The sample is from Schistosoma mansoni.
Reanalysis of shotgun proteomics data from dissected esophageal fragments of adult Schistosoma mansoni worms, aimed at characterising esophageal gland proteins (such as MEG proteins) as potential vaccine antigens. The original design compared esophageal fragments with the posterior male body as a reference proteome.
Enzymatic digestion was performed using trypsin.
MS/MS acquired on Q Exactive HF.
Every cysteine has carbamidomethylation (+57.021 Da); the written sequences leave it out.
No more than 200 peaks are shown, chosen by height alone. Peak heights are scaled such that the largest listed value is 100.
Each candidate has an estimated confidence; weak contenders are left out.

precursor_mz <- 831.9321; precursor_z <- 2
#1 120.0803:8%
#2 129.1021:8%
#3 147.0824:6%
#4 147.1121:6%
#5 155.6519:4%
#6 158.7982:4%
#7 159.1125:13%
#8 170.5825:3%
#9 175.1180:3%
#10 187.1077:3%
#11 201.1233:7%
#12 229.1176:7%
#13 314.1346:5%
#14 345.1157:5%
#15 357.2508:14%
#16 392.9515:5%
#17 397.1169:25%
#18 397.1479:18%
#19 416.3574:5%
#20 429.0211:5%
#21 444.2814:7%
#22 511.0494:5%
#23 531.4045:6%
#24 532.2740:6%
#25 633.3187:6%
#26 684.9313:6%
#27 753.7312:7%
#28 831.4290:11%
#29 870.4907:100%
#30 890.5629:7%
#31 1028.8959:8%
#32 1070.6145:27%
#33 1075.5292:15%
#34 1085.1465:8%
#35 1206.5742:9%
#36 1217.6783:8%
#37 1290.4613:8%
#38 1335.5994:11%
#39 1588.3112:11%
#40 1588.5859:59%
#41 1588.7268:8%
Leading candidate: SVDGSFSIPESLSPLK
Est. probability: 0.90
Also possible: none
PTMs: none; Elemental formula: C74H119N17O26; Theoretical neutral mass: 1661.8512 Da; Mass error: -0.9 ppm; Cleavages seen: 7 of 15; Precursor neutral mass: 1661.850 Da; Order not fixed by the main ion series: S1-V2, D3-S5, S7-I8, P9-L12, P14-L15
Annotated peaks: 120.0803 = immonium F, 129.1021 = y1-H2O, 147.1121 = y1, 159.1125 = a2, 187.1077 = b2, 314.1346 = int PES, 357.2508 = y3, 444.2814 = y4, 870.4907 = y8, 1070.6145 = y10, 1217.6783 = y11